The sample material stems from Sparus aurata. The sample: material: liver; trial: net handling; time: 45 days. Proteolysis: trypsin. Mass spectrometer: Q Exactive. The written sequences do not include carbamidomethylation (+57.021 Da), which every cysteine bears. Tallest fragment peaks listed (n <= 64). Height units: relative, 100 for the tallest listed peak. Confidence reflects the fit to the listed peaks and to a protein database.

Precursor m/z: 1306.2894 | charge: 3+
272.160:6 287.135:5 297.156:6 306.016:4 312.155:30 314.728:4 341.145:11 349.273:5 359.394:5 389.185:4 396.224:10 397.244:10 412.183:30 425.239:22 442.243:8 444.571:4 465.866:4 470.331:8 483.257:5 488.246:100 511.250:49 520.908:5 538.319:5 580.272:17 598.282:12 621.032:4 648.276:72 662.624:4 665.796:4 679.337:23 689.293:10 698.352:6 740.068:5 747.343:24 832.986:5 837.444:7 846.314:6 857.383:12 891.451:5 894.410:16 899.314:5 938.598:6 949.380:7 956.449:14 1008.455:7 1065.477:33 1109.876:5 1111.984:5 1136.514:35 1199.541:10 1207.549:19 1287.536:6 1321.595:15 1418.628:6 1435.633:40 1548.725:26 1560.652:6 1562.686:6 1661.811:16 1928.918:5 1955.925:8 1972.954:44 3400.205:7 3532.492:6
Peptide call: DPQAVSVCVDQMETLTGLPDVIINNAAGNFVCPSER
Estimated confidence: near certain, 99%
Elemental formula: C165H266N46O58S3 | Calculated monoisotopic mass: 3915.8441 Da | Intensity explained: 80% | Bonds covered: 21 of 35 | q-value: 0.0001 | Source protein: 2,4-dienoyl-CoA reductase [(3E)-enoyl-CoA-producing], mitochondrial (DECR1, A0A671UXB6) | Organism: Sparus aurata | Order taken from the database: D1-Q3, V7-C8, D10-Q11, M12-T14, L15-L18, P19-V21, P33-R36
Peak annotations: 488.246 (y4); 648.276 (y5); 511.250 (b5); 1972.954 (y18); 1435.633 (y13); 1136.514 (y10); 1065.477 (y9); 412.183 (b4); 312.155 (int. PDV); 1548.725 (y14); 747.343 (y6); 679.337 (b7-H2O); 425.239 (int. LPDV); 1207.549 (y11); 580.272 (b6-H2O); 1661.811 (y15); 894.410 (y7); 1321.595 (y12); 956.449 (b9); 598.282 (b6); 857.383 (b8); 341.145 (b3); 396.224 (int. PQAV); 1199.541 (b11); 1955.925 (y18-NH3); 1008.455 (y8); 297.156 (int. PQA); 1560.652 (b14); 272.160 (int. LTG); 483.257 (a5); 287.135 (y2-NH3); 538.319 (int. PDVII)